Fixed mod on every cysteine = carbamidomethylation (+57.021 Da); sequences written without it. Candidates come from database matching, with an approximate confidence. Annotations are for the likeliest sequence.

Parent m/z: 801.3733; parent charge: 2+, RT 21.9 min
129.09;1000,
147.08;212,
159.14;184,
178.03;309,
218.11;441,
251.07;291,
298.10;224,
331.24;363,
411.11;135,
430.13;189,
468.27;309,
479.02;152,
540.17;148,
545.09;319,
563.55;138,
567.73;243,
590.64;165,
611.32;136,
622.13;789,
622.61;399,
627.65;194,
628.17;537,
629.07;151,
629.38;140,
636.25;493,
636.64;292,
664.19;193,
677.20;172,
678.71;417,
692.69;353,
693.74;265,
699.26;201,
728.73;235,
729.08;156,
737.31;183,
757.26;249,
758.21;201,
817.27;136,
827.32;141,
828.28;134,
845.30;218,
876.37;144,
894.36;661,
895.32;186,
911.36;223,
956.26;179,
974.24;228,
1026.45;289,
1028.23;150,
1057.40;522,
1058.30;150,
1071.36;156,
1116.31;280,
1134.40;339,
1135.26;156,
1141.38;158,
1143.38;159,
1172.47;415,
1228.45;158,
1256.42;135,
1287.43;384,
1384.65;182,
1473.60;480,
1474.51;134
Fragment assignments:
y1: 147.08
y2: 218.11
y3: 331.24
y4: 468.27
y5: 628.17
y6: 757.26
y7: 894.36
y8: 1057.40
y9: 1172.47
y10: 1287.43
y12: 1473.60
y12^2: 737.31
b4: 430.13
b5: 545.09
b7: 845.30
b8: 974.24
b9: 1134.40
b9^2: 567.73
b10^2: 636.25
b11: 1384.65
b11^2: 692.69
y1-H2O: 129.09
y5-NH3: 611.32
y7-H2O: 876.37
b3-NH3: 298.10
b7-H2O: 827.32
b8-H2O: 956.26
b9-H2O: 1116.31
y5 iso1: 629.07
y7 iso1: 895.32
y8 iso1: 1058.30
b9 iso1: 1135.26
y12 iso1: 1474.51
Interpretation: KSVDDYHECHLAK
Estimated probability: 99%
PTMs: only the fixed ones
Elemental formula: C68H104N20O23S
Calculated monoisotopic mass: 1600.7304 Da
Precursor mass error: +1.0 ppm
Backbone bonds with an ion: 11 of 12
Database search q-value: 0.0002
Measured neutral mass: 1600.732 Da

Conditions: Enzymatic digestion was performed using trypsin. Method used for fragmentation: HCD. Fragments were measured at unit resolution, so match them within 0.5 m/z.